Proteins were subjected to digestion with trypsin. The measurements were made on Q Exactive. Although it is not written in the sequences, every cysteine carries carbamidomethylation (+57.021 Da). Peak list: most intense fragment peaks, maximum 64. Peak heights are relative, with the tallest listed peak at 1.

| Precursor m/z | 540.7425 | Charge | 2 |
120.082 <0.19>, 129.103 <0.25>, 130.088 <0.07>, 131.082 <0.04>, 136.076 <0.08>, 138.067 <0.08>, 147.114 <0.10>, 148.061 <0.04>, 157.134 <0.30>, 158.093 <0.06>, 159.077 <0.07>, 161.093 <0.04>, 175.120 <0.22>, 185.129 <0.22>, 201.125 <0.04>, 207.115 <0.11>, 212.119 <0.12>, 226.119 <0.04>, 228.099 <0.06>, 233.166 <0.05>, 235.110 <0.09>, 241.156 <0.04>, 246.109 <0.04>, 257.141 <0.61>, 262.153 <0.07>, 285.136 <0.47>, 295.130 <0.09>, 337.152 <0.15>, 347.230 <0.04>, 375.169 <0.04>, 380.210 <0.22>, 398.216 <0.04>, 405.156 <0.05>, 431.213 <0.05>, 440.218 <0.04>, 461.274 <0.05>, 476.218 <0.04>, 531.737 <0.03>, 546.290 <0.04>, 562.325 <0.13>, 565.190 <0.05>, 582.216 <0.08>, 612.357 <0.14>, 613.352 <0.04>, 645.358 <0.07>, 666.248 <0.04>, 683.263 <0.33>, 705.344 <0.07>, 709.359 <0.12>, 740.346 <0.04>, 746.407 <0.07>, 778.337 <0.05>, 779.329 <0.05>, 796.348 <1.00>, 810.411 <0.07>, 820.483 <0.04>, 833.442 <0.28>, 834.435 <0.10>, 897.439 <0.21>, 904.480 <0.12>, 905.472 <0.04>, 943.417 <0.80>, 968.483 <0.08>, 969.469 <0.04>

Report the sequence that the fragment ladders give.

A precursor at m/z 540.7425 with charge 2+ means a neutral mass of 1079.470 Da.

y series from the C-terminal end, starting value H2O + H+ (19.018):
y1 175.120: +156.102 = R
y2 262.153: +87.033 = S
y4 582.216: +320.063 = tentatively C(+57.02) + C(+57.02)
y5 683.263: +101.047 = T
y6 796.348: +113.085 = L/I
y7 943.417: +147.069 = F
What remains between the final y ion and the whole peptide (MH+)? 137.06 = H

b ions read from the N-terminal end; the starting point is a proton (1.007):
b2 285.136: +284.129 = possibly F + H
b3 398.216: +113.080 = L/I

That gives HFLT<320.063>SR; these steps do not settle the rest. Mass does not tell L from I, so L stands for either.

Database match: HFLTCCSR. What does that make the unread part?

The gap of 320.063 is C[Carbamidomethyl]C[Carbamidomethyl], calculated 320.061.
The whole peptide comes to 1079.464 Da, against 1079.470 measured.

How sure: 99%
Fragment assignments:
m/z 120.08: Imm-F
m/z 158.09: y1-NH3
m/z 175.12: y1
m/z 257.14: a2
m/z 262.15: y2
m/z 285.14: b2
m/z 375.17: int(LTC)
m/z 380.21: b3-H2O
m/z 398.22: b3
m/z 405.16: y3-NH3
m/z 531.74: prec-H2O^2
m/z 565.19: y4-NH3
m/z 582.22: y4
m/z 683.26: y5
m/z 778.34: y6-H2O
m/z 779.33: y6-NH3
m/z 796.35: y6
m/z 943.42: y7